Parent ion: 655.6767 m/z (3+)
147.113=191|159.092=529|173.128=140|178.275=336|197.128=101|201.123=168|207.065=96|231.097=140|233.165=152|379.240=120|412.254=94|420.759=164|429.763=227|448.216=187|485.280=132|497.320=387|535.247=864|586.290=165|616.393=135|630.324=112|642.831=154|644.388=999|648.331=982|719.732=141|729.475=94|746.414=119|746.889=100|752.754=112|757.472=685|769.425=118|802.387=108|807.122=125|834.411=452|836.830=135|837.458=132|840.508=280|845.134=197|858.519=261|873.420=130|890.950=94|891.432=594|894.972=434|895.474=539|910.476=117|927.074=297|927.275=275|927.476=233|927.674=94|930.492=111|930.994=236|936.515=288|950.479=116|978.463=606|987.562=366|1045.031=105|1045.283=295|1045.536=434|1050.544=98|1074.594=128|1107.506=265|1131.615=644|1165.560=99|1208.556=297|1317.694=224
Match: RILNFLTESGWISRDAS
Confidence in the match: near certain
Mods: none
Explained intensity: 70%
Backbone bonds with an ion: 13 of 16
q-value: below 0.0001
Observed mass: 1964.008 Da
Fragment matches:
imm(W)	159.092
int. IS-CO	173.128
int. IS	201.123
int. TE	231.097
b6++	379.240
b7-H2O++	420.759
b7++	429.763
y4+	448.216
b8-H2O++	485.280
b4+	497.320
y5+	535.247
a5+	616.393
y6-H2O+	630.324
b5+	644.388
y6+	648.331
a6+	729.475
b6+	757.472
y7+	834.411
b14++	837.458
b7-H2O+	840.508
b7+	858.519
y8-H2O+	873.420
y8+	891.432
b15++	894.972
b15++ 13C	895.474
b16++	930.492
b16++ 13C	930.994
y9+	978.463
b8+	987.562
b9+	1074.594
y10+	1107.506
b10+	1131.615
y11+	1208.556
b11+	1317.694

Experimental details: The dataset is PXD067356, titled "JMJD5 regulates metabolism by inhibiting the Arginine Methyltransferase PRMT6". The study's record names Homo sapiens and Mus musculus. Conditions of this sample: genotype: JMJD5 catalytically dead mutant. Protease for the digest: trypsin. Fragmentation: HCD; instrument: Orbitrap Fusion Lumos.